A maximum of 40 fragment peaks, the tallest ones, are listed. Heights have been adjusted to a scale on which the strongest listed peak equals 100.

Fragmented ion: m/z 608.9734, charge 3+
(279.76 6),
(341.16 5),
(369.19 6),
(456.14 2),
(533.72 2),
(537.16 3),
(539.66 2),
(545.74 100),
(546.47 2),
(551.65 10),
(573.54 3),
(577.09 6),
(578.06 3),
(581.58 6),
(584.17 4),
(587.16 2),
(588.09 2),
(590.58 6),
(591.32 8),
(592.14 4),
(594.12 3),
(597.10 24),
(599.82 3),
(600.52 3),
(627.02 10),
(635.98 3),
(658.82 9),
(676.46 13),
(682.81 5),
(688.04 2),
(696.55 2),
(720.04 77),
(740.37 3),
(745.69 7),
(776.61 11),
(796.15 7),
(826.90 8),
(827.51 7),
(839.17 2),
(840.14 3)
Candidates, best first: {"GDTLSVVSM(ox)VFDPEGKK": "99%"}
Formula: C79H129N19O28S
Monoisotopic mass: 1823.8975 Da
Explained intensity: 62%
Bond coverage: 6 of 16
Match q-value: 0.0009
Source protein: Flagellar M-ring protein (fliF, A0A9P3U153)
Position in protein: 397-413
Organism: Clostridioides difficile
Stretches of unproven order: G1-D2, V7-K16
Annotation: 627.02 = y11(2+), 676.46 = y12(2+), 720.04 = y13(2+), 776.61 = y14(2+), 826.90 = y15(2+), 551.65 = y15(3+), 840.14 = b16(2+), 545.74 = y15-H2O(3+), 369.19 = b4-H2O

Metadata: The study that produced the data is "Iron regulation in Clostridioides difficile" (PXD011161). Organism: Clostridioides difficile 050-P50-2011. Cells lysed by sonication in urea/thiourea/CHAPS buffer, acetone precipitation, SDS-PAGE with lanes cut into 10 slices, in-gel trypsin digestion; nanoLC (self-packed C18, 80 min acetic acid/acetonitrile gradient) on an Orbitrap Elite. Experimental condition: material: cells (cytoplasmic proteome); genotype: wild type; treatment: low iron; dose: 0.2 µM iron; time: exponential growth phase; medium: Clostridium difficile minimal medium (CDMM). Digestion: trypsin. The instrument in this experiment was LTQ Orbitrap Elite; ions were fragmented by CID. Fragment m/z values are accurate only to about 0.5.